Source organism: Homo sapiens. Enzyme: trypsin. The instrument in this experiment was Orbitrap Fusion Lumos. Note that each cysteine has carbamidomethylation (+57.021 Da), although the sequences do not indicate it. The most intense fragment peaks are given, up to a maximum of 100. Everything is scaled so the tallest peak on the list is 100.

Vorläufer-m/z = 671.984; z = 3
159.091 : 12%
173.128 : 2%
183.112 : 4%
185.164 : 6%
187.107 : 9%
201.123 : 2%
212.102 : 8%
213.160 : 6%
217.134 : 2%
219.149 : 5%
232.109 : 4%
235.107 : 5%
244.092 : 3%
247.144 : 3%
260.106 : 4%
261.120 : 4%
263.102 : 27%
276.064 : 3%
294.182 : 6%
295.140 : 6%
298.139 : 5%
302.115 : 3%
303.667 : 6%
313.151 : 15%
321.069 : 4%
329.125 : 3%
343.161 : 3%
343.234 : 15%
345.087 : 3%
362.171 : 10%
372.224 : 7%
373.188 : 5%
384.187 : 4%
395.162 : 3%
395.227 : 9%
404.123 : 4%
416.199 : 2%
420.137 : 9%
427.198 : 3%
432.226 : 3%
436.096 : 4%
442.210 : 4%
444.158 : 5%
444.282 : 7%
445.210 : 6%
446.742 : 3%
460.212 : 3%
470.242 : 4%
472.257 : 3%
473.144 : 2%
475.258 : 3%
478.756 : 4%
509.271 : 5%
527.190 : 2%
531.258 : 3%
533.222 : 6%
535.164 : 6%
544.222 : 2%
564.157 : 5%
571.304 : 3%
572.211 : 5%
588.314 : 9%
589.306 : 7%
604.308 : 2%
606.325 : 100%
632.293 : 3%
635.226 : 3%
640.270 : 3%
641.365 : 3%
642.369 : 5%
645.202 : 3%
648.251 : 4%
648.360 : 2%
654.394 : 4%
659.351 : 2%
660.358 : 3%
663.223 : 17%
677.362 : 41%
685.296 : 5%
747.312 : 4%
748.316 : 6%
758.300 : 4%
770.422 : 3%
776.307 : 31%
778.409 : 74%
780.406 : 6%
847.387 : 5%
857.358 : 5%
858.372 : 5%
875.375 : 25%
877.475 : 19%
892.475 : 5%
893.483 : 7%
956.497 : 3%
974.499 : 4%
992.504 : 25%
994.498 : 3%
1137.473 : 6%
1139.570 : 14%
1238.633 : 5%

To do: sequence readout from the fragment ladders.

The precursor is at m/z 671.984, its charge is 3+, and its neutral mass is 2012.930 Da.

y ions in order from the C-terminus, measured from water plus a proton (19.018):
y2 294.182: +275.164 = a mass that would fit F + K
y3 395.227: +101.045 = T
y4 509.271: +114.044 = N
y5 606.325: +97.054 = P
y6 677.362: +71.037 = A
y7 778.409: +101.047 = T
y8 877.475: +99.066 = V
y9 992.504: +115.029 = D
y10 1139.570: +147.066 = F
y11 1238.633: +99.063 = V
How far from the last y ion to MH+? 775.30 = a gap, not read here

From a start of one proton (1.007), the b ions read from the N-terminal end:
b 244.092: +243.085 = a mass that would fit D + Q, or E + N, or G + W
b 404.123: +160.031 = C(+57.02)
b 564.157: +160.034 = C(+57.02)
b 663.223: +99.066 = V
b 776.307: +113.084 = L/I
b 875.375: +99.068 = V
b 1137.473: +262.098 = a mass that would fit D + F, or M + M

Together the steps give [243.085]CCVLVFDVTAPNT[275.164], with each open stretch written as its mass. Any L could be I.

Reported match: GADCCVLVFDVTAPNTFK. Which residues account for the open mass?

243.085 Da is GAD, whose residues add up to 243.086.
275.164 Da is FK, whose residues add up to 275.163.
The whole peptide comes to 2012.934 Da, against 2012.930 measured.

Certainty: 0.99
Annotated peaks: int VT-CO 173.13, int VT-H2O 183.11, int VL-CO 185.16, int VT 201.12, int PN 212.10, int VL 213.16, int VF-CO 219.15, int CV-CO 232.11, int FD-CO 235.11, b3 244.09, int VF 247.14, int CV 260.11, int FD 263.10, int DC 276.06, y2 294.18, int PNT-H2O 295.14, y5++ 303.67, int PNT 313.15, int CC 321.07, int VFD 362.17, int CVL 373.19, int TAPN 384.19, y3 395.23, b4 404.12, int CCV 420.14, int DCC 436.10, int CVLV 472.26, int LVFD 475.26, y4 509.27, int CCVL 533.22, int DCCV 535.16, b5 564.16, y5-H2O 588.31, y5 606.33, a6 635.23, y6-H2O 659.35, b6 663.22, y6 677.36, a7 748.32, b7-H2O 758.30, b7 776.31, y7 778.41, b8-H2O 857.36, b8 875.38, y8 877.48, y9-H2O 974.50, y9 992.50, b10 1137.47, y10 1139.57, y11 1238.63